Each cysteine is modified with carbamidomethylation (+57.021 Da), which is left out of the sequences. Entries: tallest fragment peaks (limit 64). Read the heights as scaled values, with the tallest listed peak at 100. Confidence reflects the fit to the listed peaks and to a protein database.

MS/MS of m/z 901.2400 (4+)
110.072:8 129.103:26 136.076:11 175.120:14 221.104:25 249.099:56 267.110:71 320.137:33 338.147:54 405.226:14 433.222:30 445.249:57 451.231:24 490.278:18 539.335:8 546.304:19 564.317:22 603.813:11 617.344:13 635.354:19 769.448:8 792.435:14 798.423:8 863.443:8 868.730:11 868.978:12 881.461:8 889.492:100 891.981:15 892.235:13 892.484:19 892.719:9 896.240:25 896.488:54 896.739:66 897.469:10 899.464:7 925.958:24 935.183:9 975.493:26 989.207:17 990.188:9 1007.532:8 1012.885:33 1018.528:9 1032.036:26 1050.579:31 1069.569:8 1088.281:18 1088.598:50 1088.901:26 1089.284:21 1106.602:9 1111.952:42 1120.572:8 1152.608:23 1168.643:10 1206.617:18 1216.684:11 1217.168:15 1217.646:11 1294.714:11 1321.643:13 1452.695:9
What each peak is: 175.120: y1 +R, 1217.646: y21^2, 868.978: y31^4, 267.110: b2 +EH, 338.147: b3 +A, 451.231: b4 +L, 564.317: b5 +L, 635.354: b6 +A, 798.423: b7 +Y, 899.464: b8 +T, 1069.569: b10 +LG, 1168.643: b11 +V, 769.448: b14^2 +KQL, 249.099: b2-H2O, 320.137: b3-H2O, 433.222: b4-H2O, 546.304: b5-H2O, 617.344: b6-H2O, 881.461: b8-H2O, 896.739: prec-H2O^4, 110.072: imm(H), 136.076: imm(Y)
Likeliest peptide: EHALLAYTLGVKQLIVGVNKM[+15.9949]DSTEPPYSQKR (90%)
Mods: oxidation on M21
Calculated mass: 3600.8974 Da
Precursor mass error: +9.3 ppm
Measured neutral mass: 3600.931 Da
Residues whose order the peaks leave open: L9-G10, K12-L14, I15-K31

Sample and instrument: The sample material stems from Homo sapiens. The protein sample was treated with trypsin for digestion. The fragments were produced by HCD.